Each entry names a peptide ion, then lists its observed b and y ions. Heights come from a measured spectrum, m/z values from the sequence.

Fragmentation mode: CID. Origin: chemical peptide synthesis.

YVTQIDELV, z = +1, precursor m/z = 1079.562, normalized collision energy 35
492.245	1 b4
588.324	4 y5
605.329	6 b5
716.383	5 y6
720.356	6 b6
817.430	6 y7
849.399	25 b7
916.499	1 y8
962.483	100 b8

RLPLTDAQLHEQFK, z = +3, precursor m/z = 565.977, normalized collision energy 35
184.126	1 b3^2
240.668	1 b4^2
270.192	7 b2
276.145	3 y4^2
294.181	8 y2
344.674	22 y5^2
348.706	5 b6^2
367.245	1 b3
384.224	13 b7^2
401.216	15 y6^2
422.240	8 y3
448.253	7 b8^2
465.246	6 y7^2
480.329	20 b4
500.764	58 y8^2
504.795	6 b9^2
551.282	40 y4
558.278	12 y9^2
573.325	9 b10^2
581.377	9 b5
608.801	3 y10^2
637.846	26 b11^2
688.341	70 y5
696.404	100 b6
701.875	51 b12^2
713.870	9 y12^2
767.441	23 b7
770.412	6 y13^2
775.410	43 b13^2
801.425	38 y6
895.500	32 b8
929.484	6 y7
1000.521	2 y8
1008.584	19 b9
1115.548	1 y9

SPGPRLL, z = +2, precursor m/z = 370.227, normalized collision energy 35
132.102	3 y1
185.092	33 b2
242.114	11 b3
245.186	1 y2
249.674	4 y4^2
278.184	49 y5^2
304.679	10 b6^2
326.711	100 y6^2
401.287	3 y3
495.267	2 b5
498.340	28 y4
555.361	85 y5
608.352	5 b6
652.414	5 y6

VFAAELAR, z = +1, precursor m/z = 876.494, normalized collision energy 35
318.181	25 b3
359.240	100 y3
389.218	19 b4
488.283	21 y4
518.261	58 b5
559.320	26 y5
630.357	37 y6
631.345	64 b6
702.382	48 b7
777.425	22 y7

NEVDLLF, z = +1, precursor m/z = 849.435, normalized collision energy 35
343.161	6 b3
458.188	6 b4
507.281	2 y4
571.272	28 b5
606.350	2 y5
684.356	100 b6

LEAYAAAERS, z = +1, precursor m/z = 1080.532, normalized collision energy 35
462.231	1 y4
533.268	3 y5
548.271	2 b5
604.305	3 y6
619.309	3 b6
690.346	3 b7
767.368	3 y7
819.388	4 b8
838.405	100 y8
975.489	33 b9

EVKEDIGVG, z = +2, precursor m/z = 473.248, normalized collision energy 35
175.108	7 y2
229.118	3 b2
232.129	13 y3
345.213	7 y4
435.732	100 b8^2
714.367	10 b6
717.378	13 y7
771.388	20 b7

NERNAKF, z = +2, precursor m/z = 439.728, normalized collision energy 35
166.086	27 y1
240.134	2 y4^2
244.093	9 b2
257.622	2 b4^2
293.141	4 b5^2
294.181	12 y2
318.185	8 y5^2
357.188	79 b6^2
365.218	21 y3
382.706	13 y6^2
400.194	5 b3
479.261	3 y4
514.237	23 b4
585.274	100 b5
635.362	12 y5
713.369	35 b6
764.405	4 y6